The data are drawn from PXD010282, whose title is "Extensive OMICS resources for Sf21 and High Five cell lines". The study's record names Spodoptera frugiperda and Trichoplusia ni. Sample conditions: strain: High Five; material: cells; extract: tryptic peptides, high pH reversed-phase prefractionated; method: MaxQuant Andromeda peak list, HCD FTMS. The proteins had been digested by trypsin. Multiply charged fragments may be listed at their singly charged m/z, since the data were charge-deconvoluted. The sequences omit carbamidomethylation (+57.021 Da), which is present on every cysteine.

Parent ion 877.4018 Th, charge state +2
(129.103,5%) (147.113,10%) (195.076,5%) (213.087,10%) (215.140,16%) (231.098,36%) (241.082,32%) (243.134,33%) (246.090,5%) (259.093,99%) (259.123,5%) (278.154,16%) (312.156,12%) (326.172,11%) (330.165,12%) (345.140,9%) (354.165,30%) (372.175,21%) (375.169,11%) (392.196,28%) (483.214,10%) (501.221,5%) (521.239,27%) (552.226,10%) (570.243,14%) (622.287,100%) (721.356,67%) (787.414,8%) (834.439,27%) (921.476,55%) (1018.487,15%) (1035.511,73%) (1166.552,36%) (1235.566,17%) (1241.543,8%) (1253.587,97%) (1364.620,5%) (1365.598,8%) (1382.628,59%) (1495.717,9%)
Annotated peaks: {"y(1)-H2O": 129.103, "y(1)": 147.113, "int(EL-CO)": 215.140, "a(2)": 231.098, "b(2)-H2O": 241.082, "int(EL)": 243.134, "int(MN)": 246.090, "b(2)": 259.093, "y(2)": 278.154, "int(LES-H2O)": 312.156, "int(LES)": 330.165, "int(TEN)": 345.140, "b(3)-H2O": 354.165, "b(3)": 372.175, "y(3)-NH3": 375.169, "y(3)": 392.196, "b(4)-H2O": 483.214, "b(4)": 501.221, "y(4)": 521.239, "b(5)-H2O": 570.243, "y(5)": 622.287, "y(6)": 721.356, "y(7)": 834.439, "y(8)": 921.476, "y(9)-NH3": 1018.487, "y(9)": 1035.511, "y(10)": 1166.552, "y(11)-H2O": 1235.566, "y(11)": 1253.587, "y(12)-H2O": 1364.620, "y(12)-NH3": 1365.598, "y(12)": 1382.628, "y(13)": 1495.717}
Assignment: EELESMNSLVTENMK 99%
PTMs: none; Precursor mass error: -1.1 ppm; Backbone bonds with an ion: 13 of 14; From protein: Facilitated trehalose transporter Tret1-like (LOC113496359, A0A7E5VSM6); Residues: 215-229; Neutral mass: 1752.789 Da; Stretches of unproven order: none